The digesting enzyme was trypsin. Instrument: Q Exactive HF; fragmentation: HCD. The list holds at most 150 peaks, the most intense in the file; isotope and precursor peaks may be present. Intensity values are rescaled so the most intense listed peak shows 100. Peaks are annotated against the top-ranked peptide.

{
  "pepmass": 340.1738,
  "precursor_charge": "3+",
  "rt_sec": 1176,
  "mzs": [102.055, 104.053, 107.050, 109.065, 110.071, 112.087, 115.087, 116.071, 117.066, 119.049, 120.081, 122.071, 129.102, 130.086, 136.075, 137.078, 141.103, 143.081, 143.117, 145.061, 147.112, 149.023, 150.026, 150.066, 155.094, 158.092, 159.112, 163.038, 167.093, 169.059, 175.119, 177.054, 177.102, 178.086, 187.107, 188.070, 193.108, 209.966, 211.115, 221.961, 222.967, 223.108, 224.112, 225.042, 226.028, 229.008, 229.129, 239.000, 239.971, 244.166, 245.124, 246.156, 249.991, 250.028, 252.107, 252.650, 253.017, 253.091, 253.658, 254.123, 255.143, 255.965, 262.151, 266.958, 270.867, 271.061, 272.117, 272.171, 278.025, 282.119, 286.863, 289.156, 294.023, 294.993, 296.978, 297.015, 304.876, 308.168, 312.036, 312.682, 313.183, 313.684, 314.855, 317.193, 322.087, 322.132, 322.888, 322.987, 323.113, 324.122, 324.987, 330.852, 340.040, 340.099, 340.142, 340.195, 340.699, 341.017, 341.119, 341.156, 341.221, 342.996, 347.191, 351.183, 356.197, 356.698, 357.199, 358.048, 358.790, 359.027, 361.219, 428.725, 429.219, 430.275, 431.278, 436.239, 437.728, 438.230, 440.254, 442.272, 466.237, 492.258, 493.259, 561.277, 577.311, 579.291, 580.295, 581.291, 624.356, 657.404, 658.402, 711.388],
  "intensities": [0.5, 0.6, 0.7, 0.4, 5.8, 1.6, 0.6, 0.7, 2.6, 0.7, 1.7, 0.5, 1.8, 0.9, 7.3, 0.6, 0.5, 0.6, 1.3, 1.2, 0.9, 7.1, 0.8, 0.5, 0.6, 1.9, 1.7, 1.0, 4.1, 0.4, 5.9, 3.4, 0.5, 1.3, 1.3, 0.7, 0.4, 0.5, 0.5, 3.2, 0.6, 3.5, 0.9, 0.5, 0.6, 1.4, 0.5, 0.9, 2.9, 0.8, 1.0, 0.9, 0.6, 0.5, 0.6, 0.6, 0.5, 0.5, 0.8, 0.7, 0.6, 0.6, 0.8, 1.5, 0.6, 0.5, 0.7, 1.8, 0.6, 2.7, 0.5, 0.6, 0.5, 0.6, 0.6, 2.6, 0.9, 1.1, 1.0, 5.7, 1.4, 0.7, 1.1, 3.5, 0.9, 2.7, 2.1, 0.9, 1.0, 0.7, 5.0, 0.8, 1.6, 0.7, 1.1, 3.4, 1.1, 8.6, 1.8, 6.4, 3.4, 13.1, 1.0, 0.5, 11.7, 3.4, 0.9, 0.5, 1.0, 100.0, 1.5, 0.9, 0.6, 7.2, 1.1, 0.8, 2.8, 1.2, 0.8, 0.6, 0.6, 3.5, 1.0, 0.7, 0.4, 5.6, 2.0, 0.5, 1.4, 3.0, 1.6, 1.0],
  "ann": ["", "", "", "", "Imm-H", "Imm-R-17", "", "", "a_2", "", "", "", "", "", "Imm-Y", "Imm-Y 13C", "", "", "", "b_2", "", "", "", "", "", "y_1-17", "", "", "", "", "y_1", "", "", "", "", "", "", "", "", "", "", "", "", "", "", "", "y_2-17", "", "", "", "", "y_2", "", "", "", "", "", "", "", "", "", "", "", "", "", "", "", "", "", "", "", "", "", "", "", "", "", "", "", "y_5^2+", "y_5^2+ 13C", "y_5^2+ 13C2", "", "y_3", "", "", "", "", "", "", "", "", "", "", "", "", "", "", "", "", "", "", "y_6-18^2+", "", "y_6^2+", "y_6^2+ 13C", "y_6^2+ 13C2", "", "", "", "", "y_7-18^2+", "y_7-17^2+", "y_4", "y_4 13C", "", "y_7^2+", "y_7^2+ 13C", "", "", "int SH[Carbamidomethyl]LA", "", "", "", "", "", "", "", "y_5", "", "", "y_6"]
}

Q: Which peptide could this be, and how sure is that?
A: GSYSH[Carbamidomethyl]LAAR - highly likely, 90%